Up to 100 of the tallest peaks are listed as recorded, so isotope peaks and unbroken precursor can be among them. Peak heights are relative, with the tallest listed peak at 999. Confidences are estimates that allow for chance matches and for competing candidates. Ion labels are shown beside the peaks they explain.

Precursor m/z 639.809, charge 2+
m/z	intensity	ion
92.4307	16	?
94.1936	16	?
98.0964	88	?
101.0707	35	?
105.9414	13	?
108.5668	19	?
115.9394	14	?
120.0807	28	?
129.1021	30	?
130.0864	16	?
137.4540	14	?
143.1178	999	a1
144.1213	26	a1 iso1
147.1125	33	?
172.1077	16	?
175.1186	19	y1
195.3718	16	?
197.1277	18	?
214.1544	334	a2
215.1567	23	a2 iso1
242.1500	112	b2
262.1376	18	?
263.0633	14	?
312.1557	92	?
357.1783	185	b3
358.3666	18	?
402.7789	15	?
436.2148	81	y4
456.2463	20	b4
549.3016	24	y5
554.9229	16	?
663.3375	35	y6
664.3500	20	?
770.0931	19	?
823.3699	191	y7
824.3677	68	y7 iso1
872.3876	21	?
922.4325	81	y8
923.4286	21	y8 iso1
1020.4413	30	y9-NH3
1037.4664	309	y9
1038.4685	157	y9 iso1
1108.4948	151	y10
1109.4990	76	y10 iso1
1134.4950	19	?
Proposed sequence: [+57.0215]-IADVC[+57.0215]NISSSR
Confidence in the match: 80%
Runners-up: -

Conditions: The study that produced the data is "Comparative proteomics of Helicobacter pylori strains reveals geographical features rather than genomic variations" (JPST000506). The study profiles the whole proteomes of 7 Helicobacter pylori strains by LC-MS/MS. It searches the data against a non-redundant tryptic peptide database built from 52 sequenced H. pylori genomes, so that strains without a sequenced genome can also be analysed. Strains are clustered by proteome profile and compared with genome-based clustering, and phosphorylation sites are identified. Conditions of this sample: organism: Helicobacter pylori. The digest was prepared with trypsin.